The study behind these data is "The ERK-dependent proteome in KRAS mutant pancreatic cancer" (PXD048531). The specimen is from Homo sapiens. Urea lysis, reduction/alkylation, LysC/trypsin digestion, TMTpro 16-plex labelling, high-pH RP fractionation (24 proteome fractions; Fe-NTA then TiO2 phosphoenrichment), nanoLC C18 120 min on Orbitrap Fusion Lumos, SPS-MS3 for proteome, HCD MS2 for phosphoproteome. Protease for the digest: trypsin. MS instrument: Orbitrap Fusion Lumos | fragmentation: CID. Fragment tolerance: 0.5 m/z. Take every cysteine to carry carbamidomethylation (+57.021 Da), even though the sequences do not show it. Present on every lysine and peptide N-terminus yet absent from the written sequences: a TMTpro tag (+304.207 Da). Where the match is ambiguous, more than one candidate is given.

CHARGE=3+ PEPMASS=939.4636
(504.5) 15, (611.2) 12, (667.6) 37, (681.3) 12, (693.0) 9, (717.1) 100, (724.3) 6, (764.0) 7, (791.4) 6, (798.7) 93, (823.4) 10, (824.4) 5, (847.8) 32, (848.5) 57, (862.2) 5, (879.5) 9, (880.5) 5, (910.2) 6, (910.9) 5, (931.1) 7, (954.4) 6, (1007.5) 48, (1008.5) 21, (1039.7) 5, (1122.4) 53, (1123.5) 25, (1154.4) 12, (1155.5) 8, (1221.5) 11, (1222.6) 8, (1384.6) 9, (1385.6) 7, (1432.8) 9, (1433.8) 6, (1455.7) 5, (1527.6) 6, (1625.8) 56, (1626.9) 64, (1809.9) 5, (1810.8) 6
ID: FTQPTPEDLVYVDPSPDYCLR, firm
Modifications: only the fixed ones; Precursor mass error: -0.3 ppm; Intensity explained: 68%; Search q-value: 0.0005; Protein: Protein Wnt-5b (WNT5B, Q9H1J7); Position in protein: 270-290; Organism: Homo sapiens; Observed mass: 2815.369 Da
Explained peaks:
- 717.1: b10++
- 798.7: b11++ or y13++
- 1122.4: y9
- 1007.5: y8
- 667.6: b9++
- 847.8: b12++
- 1123.5: y9 iso1
- 1008.5: y8 iso1
- 504.5: y8++
- 681.3: b3
- 611.2: y4 or y10++
- 1221.5: y10
- 823.4: y6
- 693.0: y11++
- 1384.6: y11
- 879.5: b5
- 1432.8: b10
- 1222.6: y10 iso1
- 1385.6: y11 iso1
- 1433.8: b10 iso1
- 1810.8: b13 iso1
- 880.5: b5 iso1
- 824.4: y6 iso1
- 1809.9: b13